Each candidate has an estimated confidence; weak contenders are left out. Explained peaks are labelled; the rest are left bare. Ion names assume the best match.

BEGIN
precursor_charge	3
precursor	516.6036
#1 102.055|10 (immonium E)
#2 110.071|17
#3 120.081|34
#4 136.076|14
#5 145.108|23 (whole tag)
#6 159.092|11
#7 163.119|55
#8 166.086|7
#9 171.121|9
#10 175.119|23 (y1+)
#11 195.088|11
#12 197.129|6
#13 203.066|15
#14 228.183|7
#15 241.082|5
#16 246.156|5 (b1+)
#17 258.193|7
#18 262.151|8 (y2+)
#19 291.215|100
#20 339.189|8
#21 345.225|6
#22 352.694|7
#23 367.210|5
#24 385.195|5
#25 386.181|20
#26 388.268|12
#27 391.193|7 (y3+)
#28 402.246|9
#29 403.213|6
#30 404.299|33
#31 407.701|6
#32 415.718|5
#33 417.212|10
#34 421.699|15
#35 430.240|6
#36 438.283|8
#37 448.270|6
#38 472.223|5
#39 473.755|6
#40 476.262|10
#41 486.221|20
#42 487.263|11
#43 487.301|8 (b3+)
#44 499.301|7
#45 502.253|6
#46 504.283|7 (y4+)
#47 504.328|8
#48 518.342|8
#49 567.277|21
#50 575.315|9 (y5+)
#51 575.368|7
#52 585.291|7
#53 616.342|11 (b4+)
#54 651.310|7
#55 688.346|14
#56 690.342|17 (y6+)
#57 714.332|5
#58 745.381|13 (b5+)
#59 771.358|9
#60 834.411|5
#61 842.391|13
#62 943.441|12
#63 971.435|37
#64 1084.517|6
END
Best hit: (itraq4)-TLQEEIDALESR
How sure: high
Molecular formula: C62[13C]3H110N17[15N]O25; Monoisotopic mass: 1546.7961 Da; Matched intensity: 17%; Cleavages seen: 10 of 11; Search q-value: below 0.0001; Protein: Prefoldin subunit 4 (Pfdn4, Q3UWL8); Position in protein: 93-104

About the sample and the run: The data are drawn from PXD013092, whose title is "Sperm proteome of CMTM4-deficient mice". The specimen is from Mus musculus. The sample: material: sperm; itraq mix: Cmtm4 knockout and wild type. Proteins were cut into peptides with trypsin. Instrument | Q Exactive.